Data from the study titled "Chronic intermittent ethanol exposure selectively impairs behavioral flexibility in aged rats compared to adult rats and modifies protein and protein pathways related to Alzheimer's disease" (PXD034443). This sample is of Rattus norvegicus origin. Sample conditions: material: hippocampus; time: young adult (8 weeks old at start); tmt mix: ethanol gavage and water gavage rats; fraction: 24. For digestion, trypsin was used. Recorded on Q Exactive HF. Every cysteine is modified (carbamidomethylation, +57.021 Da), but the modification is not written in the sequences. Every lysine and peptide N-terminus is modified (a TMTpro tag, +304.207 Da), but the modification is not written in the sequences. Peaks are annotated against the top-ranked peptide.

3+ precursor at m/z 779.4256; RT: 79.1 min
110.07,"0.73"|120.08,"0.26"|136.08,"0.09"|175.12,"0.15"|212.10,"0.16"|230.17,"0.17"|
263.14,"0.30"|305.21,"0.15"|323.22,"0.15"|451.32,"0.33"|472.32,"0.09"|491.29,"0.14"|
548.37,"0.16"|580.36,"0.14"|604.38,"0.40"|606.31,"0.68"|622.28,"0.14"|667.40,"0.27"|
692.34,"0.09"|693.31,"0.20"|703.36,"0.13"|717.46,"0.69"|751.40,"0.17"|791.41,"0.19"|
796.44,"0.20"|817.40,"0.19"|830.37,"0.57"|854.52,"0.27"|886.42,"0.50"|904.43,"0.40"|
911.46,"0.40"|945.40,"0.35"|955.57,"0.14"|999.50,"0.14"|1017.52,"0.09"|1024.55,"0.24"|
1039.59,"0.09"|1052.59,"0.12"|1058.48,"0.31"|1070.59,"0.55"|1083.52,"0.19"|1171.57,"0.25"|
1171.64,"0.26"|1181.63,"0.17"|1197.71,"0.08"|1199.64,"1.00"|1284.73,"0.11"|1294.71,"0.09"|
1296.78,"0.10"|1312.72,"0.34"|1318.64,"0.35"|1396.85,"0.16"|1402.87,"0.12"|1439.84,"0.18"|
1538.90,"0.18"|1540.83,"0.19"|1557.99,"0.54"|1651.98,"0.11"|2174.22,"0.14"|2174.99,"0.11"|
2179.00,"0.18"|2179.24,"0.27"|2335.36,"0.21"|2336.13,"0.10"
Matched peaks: [(1199.64, "b7"), (110.07, "immonium H"), (717.46, "b3"), (1070.59, "b6"), (604.38, "b2"), (911.46, "y5"), (1312.72, "b8"), (451.32, "y1"), (667.40, "y3"), (854.52, "b4"), (1171.64, "a7"), (1024.55, "y6"), (796.44, "y4"), (1540.83, "b10"), (1181.63, "b7-H2O"), (305.21, "tag ion"), (580.36, "y2"), (491.29, "b1"), (955.57, "b5"), (1052.59, "b6-H2O"), (1284.73, "a8"), (1294.71, "b8-H2O")]
Best match: WIIHTDELLDESEK (firm)
Mods: only the fixed ones
Elemental formula: C93[13C]14H168N20[15N]4O33
Calculated mass: 2335.2557 Da
Precursor mass error: -0.3 ppm
Backbone bonds with an ion: 13 of 13
Measured neutral mass: 2335.255 Da